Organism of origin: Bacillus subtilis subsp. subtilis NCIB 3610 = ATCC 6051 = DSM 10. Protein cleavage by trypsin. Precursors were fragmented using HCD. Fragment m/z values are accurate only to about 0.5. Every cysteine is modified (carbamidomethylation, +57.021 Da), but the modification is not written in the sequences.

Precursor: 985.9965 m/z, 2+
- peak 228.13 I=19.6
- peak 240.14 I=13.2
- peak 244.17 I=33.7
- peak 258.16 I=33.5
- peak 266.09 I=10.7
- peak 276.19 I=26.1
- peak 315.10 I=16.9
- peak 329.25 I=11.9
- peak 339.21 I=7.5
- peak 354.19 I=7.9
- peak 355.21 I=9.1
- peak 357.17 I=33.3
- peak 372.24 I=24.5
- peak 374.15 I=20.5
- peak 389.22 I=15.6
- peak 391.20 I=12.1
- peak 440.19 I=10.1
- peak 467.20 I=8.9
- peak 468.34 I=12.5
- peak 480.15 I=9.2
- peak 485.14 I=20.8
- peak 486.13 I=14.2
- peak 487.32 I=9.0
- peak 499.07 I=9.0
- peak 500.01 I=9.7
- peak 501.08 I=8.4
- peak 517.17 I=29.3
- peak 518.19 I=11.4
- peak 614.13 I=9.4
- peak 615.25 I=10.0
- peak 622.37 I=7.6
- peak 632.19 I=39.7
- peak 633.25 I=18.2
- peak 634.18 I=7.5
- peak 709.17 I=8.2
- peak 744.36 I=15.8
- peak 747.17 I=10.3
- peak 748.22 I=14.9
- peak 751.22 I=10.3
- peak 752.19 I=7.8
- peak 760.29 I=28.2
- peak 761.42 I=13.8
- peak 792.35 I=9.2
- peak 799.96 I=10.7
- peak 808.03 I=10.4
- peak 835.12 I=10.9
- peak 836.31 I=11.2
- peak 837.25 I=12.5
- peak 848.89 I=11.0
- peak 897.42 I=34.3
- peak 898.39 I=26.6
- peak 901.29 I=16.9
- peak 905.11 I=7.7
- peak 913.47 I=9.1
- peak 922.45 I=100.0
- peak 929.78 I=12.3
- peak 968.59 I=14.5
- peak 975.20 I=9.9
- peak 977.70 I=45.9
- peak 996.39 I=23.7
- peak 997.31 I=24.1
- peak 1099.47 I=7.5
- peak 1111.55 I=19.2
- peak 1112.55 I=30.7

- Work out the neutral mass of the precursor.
  The value is 1969.978 Da, the product of (m/z − 1.00728) and 2.

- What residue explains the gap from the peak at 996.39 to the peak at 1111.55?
  The spacing comes out at 115.16. That corresponds to aspartate (D), residue mass 115.03.

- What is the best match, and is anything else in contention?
  1. LGGEQFDIDVHKDQIEK (99%)

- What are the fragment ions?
  632.19 y5 or b6; 897.42 y7; 258.16 y2-H2O; 357.17 b4; 517.17 y4; 760.29 y6; 276.19 y2; 996.39 y8; 485.14 b5; 228.13 b3; 1111.55 y9; 389.22 y3; 761.42 y6 M+1; 329.25 a4; 518.19 y4 M+1; 808.03 y13++; 747.17 b7; 615.25 b6-NH3 or y5-NH3; 975.20 b9; 614.13 b6-H2O; 467.20 b5-H2O; 339.21 b4-H2O

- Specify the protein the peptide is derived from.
  Uncharacterized protein YvbH (yvbH, O32245), residues 105 to 121.

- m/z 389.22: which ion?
  The ion observed at m/z 389.22 is y3. It represents the last 3 residues (IEK), charge 1+.

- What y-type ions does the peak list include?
  y2, y3, y4, y6, y7, y8, y9 and y13.

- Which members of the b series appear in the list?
  b3, b4, b5, b7 and b9.